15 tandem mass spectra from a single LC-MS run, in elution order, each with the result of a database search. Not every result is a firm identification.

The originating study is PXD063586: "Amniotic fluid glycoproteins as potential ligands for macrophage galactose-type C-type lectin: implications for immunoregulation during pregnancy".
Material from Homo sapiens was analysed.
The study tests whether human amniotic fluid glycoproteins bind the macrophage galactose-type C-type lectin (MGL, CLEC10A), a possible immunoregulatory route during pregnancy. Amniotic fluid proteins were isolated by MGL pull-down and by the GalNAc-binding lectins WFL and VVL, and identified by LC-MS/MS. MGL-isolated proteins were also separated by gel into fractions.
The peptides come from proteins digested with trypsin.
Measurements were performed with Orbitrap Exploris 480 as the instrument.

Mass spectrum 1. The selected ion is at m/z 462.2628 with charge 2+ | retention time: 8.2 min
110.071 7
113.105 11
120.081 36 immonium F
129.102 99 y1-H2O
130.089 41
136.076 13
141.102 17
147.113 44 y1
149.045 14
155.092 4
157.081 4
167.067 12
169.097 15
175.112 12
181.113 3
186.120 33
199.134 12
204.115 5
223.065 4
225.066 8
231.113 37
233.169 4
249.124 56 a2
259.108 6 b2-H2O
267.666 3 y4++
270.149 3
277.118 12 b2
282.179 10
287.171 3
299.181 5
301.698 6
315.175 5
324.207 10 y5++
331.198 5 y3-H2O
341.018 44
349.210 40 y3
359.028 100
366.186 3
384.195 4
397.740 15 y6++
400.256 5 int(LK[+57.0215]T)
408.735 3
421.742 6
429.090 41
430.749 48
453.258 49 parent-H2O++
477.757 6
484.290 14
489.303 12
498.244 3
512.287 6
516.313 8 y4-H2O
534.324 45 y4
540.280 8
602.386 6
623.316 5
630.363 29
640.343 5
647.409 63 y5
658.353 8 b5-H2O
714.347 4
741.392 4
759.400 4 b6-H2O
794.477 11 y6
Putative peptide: EFLK[+57.0215]TTK, 0.90
Intensity explained: 45%
Stretches of unproven order: none

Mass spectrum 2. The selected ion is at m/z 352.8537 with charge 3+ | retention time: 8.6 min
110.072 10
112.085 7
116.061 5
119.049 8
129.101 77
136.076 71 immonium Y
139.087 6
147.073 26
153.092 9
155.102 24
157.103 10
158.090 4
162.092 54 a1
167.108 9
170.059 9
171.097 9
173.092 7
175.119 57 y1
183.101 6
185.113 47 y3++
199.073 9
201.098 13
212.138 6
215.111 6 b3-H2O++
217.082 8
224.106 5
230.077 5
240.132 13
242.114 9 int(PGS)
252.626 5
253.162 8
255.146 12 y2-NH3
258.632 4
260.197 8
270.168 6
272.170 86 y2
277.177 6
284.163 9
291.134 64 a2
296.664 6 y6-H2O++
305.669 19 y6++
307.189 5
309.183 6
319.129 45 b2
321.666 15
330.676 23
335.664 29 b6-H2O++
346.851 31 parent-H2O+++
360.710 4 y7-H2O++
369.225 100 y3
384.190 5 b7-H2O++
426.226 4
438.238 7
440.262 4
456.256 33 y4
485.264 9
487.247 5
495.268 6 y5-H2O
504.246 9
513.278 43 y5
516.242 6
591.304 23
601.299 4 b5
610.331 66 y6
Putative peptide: [+26.0157]-YEKPGSPPR, 0.90
Intensity explained: 64%
Stretches of unproven order: Y1-E2

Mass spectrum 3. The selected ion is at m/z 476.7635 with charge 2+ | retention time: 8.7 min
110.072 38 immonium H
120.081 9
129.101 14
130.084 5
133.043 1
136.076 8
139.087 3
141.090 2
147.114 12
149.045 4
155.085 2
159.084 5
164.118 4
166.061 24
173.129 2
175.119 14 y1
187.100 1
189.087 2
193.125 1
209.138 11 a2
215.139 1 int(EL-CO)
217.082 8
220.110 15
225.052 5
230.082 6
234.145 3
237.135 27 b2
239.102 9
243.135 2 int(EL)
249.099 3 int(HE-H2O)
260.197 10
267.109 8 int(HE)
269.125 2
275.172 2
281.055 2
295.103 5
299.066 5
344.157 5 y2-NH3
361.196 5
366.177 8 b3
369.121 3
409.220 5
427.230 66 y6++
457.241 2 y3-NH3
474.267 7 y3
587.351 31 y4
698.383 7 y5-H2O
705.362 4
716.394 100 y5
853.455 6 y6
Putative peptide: VHELIE[+57.0215]R, 0.75 / other, 0.25

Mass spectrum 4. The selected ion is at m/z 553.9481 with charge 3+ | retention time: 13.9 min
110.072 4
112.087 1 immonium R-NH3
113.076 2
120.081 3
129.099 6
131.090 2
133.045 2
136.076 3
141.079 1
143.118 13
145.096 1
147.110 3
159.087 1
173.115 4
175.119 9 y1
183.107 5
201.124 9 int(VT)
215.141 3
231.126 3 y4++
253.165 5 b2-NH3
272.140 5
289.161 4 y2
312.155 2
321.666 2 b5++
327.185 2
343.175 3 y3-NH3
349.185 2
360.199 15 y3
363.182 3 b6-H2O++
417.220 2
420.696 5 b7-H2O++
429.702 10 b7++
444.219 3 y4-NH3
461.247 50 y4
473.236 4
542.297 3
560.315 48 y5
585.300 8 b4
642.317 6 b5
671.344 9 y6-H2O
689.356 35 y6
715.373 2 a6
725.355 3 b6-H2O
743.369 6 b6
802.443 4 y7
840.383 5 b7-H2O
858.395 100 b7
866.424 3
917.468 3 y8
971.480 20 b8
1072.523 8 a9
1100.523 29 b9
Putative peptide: IRE[+57.0215]EGTDLEVTANR, 0.25 / IREE[+57.0215]GTDLEVTANR, 0.25 / [+57.0215]-IREEGTDLEVTANR, 0.20 / other, 0.30

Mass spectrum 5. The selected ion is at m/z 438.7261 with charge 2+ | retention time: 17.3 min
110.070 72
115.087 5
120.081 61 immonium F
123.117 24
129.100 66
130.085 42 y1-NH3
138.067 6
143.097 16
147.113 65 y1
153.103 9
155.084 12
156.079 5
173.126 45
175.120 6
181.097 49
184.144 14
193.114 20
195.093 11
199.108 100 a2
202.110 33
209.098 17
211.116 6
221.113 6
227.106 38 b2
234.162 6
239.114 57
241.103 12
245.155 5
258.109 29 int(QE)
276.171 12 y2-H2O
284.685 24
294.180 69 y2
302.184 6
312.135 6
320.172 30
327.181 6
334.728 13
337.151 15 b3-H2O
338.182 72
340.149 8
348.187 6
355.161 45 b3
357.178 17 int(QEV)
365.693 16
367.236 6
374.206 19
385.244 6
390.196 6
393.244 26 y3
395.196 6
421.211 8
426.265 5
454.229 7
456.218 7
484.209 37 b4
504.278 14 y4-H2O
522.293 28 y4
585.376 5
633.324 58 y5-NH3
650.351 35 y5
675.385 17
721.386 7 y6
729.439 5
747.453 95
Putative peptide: [+26.0157]-EAQEVFK, 0.90
Intensity explained: 44%
Stretches of unproven order: none

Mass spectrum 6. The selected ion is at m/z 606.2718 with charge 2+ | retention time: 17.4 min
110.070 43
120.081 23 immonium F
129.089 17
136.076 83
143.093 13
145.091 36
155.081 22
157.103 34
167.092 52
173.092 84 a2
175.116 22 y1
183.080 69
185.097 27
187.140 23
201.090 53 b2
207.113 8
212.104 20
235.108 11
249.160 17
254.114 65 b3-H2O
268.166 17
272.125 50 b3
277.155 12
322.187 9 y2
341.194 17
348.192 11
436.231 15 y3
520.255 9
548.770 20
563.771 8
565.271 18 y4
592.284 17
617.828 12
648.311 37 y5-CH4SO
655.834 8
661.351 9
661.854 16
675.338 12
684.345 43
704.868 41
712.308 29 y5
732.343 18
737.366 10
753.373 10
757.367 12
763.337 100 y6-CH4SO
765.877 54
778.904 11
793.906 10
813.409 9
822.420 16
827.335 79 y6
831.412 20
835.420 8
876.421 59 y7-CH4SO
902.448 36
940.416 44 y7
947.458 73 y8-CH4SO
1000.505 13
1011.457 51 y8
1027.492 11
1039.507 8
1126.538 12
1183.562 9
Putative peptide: [+26.0157]-SSALDM[+15.9949]ENFR, 0.85 / other, 0.15
Intensity explained: 45%
Stretches of unproven order: S1-S2

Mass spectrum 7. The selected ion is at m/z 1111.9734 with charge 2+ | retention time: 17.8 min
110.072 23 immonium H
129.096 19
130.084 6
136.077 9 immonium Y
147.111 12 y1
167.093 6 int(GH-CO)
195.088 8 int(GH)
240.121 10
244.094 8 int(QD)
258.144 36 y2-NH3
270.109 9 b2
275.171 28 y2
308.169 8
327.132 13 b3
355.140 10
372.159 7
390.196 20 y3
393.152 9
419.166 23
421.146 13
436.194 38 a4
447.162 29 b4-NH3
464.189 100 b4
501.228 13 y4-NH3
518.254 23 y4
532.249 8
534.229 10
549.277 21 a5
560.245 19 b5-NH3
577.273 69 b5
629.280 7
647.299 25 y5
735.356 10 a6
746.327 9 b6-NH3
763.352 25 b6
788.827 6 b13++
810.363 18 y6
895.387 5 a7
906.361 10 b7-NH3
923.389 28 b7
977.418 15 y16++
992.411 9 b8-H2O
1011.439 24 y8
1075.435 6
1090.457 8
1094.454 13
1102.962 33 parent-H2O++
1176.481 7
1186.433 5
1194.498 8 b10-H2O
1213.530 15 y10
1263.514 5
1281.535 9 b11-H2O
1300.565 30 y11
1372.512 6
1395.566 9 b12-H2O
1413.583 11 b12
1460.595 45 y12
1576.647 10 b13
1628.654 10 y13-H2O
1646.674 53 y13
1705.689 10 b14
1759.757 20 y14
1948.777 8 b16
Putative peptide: [+26.0157]-QDGHLWC[+57.0215]STTSNYEQDQK, 0.75 / other, 0.25

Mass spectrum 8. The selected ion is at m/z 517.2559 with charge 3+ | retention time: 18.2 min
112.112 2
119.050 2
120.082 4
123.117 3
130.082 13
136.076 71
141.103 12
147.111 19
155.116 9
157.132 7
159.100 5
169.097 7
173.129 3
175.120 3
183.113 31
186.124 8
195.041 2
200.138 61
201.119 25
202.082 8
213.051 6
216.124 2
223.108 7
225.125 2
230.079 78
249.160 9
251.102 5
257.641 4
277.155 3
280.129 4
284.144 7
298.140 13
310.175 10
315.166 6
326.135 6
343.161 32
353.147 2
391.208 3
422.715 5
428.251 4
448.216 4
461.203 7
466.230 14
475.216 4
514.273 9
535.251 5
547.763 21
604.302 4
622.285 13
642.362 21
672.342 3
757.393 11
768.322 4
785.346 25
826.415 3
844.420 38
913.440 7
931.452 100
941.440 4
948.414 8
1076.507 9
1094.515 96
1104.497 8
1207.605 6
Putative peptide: not identified

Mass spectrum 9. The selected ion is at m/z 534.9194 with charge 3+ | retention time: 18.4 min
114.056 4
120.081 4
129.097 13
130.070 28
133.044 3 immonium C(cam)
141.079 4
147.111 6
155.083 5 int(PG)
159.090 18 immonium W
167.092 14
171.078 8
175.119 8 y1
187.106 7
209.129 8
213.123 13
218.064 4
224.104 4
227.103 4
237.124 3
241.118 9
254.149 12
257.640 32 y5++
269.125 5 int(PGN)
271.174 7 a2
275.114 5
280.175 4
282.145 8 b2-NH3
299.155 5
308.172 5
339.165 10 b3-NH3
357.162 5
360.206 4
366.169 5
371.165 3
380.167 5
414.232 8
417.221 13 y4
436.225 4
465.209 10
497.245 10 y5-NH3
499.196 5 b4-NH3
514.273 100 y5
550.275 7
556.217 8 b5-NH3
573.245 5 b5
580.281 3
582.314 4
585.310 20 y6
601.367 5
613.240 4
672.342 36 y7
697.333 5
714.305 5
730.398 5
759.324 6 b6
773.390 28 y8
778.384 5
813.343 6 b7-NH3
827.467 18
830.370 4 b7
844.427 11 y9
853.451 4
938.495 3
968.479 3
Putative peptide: [+57.0215]-QLGC[+57.0215]GWATSAPGNAR, 0.50 / other, 0.50

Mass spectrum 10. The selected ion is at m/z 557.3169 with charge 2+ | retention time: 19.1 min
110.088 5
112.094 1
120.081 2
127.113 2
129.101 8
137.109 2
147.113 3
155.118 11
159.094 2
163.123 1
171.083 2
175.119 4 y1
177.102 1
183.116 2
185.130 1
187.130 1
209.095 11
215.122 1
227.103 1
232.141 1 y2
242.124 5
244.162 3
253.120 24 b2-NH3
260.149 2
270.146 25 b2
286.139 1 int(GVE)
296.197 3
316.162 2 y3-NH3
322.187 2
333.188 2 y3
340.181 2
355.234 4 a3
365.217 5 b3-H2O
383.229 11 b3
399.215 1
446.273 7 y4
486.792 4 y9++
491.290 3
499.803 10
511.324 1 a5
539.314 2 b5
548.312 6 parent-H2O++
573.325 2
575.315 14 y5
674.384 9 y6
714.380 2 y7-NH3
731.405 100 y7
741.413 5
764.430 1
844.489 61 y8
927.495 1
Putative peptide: [+26.0157]-DKIGVELTGR, 0.85 / other, 0.15
Intensity explained: 75%
Stretches of unproven order: none

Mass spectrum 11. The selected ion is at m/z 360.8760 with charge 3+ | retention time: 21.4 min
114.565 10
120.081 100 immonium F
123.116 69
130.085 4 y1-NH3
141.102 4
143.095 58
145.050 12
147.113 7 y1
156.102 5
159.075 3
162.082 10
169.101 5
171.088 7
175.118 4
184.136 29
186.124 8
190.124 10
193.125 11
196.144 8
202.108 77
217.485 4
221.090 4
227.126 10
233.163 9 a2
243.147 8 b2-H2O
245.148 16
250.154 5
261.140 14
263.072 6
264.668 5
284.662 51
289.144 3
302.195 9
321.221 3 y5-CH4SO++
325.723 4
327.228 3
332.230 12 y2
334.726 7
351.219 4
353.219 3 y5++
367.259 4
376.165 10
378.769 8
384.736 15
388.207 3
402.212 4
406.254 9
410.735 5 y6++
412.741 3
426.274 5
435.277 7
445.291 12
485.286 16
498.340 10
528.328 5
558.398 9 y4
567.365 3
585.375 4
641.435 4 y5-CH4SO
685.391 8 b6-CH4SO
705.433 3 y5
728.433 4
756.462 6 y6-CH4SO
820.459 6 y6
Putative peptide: FLDM[+15.9949]LIK[+57.0215]K, 0.65 / other, 0.35

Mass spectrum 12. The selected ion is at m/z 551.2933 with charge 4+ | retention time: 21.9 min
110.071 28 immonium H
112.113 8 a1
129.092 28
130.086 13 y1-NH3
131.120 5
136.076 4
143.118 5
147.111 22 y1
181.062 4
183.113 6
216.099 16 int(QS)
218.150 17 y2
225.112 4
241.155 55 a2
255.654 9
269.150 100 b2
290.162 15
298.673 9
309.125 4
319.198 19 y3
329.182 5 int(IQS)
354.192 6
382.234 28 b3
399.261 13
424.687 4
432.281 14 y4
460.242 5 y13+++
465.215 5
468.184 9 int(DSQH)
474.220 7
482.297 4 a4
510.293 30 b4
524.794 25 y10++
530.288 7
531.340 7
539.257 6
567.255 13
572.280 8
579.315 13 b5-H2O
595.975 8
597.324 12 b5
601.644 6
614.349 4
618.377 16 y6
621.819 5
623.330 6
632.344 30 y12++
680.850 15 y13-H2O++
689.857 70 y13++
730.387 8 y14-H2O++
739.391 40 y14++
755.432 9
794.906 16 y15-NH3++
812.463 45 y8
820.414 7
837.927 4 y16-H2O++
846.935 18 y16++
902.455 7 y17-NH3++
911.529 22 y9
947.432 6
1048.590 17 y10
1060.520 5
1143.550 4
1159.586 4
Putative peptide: [+26.0157]-LEIQSQVDSQHVGHSVLTAK, 0.85 / other, 0.15
Intensity explained: 76%
Stretches of unproven order: L1-E2, S9-Q10, G13-H14, S15-V16

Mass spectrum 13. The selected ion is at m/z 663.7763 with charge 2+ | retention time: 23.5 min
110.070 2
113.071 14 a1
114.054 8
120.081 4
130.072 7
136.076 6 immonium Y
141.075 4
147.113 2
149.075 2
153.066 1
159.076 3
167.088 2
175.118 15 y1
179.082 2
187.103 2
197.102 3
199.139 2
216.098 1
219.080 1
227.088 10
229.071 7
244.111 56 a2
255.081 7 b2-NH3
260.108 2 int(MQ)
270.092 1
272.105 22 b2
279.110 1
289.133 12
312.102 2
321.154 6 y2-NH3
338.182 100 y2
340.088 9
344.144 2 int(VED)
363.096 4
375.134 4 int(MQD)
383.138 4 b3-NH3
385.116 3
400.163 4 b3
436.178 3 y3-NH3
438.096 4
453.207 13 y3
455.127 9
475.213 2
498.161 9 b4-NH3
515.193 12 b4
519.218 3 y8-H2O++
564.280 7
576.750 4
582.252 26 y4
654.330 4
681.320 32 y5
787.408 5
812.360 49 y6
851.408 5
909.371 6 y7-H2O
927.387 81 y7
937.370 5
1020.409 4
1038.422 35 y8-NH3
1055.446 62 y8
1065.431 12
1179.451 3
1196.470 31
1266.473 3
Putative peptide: [+26.0157]-NMQDMVEDYR, 0.75 / other, 0.25

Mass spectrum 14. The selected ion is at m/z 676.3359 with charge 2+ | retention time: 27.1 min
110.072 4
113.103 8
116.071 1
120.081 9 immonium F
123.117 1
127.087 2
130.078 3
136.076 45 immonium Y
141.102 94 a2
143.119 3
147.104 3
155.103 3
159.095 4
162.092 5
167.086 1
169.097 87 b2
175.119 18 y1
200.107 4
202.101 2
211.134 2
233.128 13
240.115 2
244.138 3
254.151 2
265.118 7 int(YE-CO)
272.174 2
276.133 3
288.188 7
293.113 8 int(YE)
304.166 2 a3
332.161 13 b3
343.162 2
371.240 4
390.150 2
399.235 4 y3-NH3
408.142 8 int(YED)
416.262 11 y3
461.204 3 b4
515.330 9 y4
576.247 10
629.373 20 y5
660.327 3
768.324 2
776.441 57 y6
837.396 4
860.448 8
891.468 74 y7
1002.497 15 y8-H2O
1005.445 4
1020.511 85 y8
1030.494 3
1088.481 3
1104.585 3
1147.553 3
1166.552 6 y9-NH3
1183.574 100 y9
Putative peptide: [+26.0157]-AAYEDFNVQLR, 0.85 / other, 0.15
Intensity explained: 84%
Stretches of unproven order: A1-A2, Q9-L10

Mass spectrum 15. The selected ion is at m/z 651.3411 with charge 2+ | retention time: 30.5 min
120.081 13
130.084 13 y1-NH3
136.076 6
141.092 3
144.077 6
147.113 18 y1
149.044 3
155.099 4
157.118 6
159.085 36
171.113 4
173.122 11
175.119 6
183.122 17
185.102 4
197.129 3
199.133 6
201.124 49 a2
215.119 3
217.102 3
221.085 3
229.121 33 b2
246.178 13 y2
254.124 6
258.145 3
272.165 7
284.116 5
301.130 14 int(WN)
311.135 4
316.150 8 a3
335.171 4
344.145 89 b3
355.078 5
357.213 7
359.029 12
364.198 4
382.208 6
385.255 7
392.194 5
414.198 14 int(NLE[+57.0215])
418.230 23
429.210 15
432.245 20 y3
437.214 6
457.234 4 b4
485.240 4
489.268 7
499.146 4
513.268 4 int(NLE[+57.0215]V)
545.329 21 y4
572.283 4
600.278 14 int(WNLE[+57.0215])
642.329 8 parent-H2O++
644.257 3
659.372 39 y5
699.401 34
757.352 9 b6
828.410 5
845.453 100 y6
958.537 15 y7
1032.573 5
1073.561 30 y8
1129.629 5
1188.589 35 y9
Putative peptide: IDDIWNLE[+57.0215]VK, 0.90
Intensity explained: 63%
Stretches of unproven order: none